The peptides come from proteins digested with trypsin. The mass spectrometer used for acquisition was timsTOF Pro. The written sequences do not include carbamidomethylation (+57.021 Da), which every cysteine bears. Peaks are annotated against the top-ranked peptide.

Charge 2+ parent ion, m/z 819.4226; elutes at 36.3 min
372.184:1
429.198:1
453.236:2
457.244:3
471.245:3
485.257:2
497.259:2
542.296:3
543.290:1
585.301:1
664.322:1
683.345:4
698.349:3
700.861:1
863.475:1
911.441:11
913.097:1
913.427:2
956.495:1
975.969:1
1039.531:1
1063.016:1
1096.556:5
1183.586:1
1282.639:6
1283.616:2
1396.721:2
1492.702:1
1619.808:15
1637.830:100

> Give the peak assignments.
457.244 is y3, 683.345 is y5, 911.441 is y7, 1039.531 is y8, 1096.556 is y9, 1282.639 is y11, 698.349 is y12++, 471.245 is b4, 453.236 is b4-H2O, 664.322 is b12-NH3++, 1637.830 is precursor

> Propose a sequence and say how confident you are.
1. ELLDAGKPMPEYFK - 0.99

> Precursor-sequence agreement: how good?
The expected m/z is 819.4158, making the error +8.3 ppm.

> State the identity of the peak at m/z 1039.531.
The peak at m/z 1039.531 is assigned to y8, which represents the last 8 residues (KPMPEYFK), charge 1+.

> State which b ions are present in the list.
b4.

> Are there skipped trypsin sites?
There are none.